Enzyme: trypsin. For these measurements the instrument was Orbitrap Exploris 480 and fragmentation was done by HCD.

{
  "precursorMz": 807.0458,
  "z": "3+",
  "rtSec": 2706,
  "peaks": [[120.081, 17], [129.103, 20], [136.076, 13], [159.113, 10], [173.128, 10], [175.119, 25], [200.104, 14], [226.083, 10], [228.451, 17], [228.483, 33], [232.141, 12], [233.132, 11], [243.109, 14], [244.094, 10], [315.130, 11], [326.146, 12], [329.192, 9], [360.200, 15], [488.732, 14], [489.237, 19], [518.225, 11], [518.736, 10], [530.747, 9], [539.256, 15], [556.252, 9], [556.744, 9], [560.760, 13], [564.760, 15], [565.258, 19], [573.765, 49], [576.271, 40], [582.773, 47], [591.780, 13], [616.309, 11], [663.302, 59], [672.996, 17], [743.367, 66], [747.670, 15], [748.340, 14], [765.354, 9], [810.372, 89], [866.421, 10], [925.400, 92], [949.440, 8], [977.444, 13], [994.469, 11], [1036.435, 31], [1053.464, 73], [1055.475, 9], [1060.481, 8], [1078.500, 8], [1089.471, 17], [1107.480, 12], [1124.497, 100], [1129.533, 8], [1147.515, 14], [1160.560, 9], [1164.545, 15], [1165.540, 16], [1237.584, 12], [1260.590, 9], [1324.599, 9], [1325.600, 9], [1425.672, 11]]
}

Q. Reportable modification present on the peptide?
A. No modification to report.

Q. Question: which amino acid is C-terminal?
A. Arginine, i.e. R.

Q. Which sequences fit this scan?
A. QNTLGHNTQTSIAQDFSSEQGR [0.99]

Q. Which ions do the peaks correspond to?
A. 175.119 y1 +R, 232.141 y2 +G, 360.200 y3 +Q, 489.237 y4 +E, 576.271 y5 +S, 663.302 y6 +S, 810.372 y7 +F, 925.400 y8 +D, 1053.464 y9 +Q, 1124.497 y10 +A, 1237.584 y11 +I, 1324.599 y12 +S, 1425.672 y13 +T, 243.109 b2 +QN, 765.354 b7, 866.421 b8 +T, 994.469 b9 +Q, 591.780 b11²⁺ +TS, 1036.435 y9-NH3, 518.225 y9-H2O²⁺, 1107.480 y10-NH3, 226.083 b2-NH3, 326.146 b3-H2O, 748.340 b7-NH3, 977.444 b9-NH3, 488.732 b9-H2O²⁺, 1078.500 b10-NH3, 539.256 b10-H2O²⁺, 1164.545 b11-H2O, 1165.540 b11-NH3, 582.773 b11-H2O²⁺, 200.104 internal-AQ, 244.094 internal-QD, 315.130 internal-AQD, 120.081 immonium F, 1325.600 y12 isotope

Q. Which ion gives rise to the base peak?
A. m/z 1124.497 is due to y10, that is, the last 10 residues (AQDFSSEQGR), charge 1+.

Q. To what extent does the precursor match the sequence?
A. The theoretical m/z is 807.0459, which gives an error of -0.2 ppm.

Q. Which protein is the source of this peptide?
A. Homeobox protein Hox-C6 (HOXC6, P09630), residues 89 to 110.